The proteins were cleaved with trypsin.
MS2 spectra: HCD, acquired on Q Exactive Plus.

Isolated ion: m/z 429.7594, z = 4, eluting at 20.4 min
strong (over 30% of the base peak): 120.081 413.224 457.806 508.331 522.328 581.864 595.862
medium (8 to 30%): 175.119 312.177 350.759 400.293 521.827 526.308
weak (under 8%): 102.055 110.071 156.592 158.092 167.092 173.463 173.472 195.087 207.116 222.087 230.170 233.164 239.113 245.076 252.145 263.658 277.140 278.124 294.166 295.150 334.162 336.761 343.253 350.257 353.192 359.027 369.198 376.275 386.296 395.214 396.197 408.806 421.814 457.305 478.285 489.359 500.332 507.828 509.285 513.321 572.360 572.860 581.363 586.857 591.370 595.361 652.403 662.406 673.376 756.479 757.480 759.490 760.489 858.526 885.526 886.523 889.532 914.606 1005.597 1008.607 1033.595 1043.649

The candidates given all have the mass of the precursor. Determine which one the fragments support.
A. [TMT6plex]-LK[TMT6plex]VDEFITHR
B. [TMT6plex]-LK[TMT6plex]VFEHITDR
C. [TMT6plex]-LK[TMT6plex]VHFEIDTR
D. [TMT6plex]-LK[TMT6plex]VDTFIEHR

The peptide is [TMT6plex]-LK[TMT6plex]VDEFITHR (A). Matched b and y fragment ions: 17 for A, 4 for B, 4 for C and 10 for D.

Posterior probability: 99%
Interpreted peaks: E immonium = 102.055; H immonium = 110.071; F immonium = 120.081; y_2^2 = 156.592; y_1-17 = 158.092; y_1 = 175.119; y_3^2 = 207.116; whole tag = 230.170; internal-TH = 239.113; internal-DE = 245.076; y_4^2 = 263.658; y_2-18 = 294.166; y_2-17 = 295.150; y_2 = 312.177; b_1 = 343.253; b_2^2 = 350.759; y_3-18 = 395.214; y_3-17 = 396.197; b_3^2 = 400.293; y_3 = 413.224; b_4^2 = 457.806; y_4-17 = 509.285; b_5-18^2 = 513.321; b_5^2 = 522.328; y_4 = 526.308; internal-K[TMT6plex]VD = 572.360; b_6-18^2 = 586.857; b_6^2 = 595.862; b_7^2 = 652.403; y_5 = 673.376; b_4 = 914.606; b_5 = 1043.649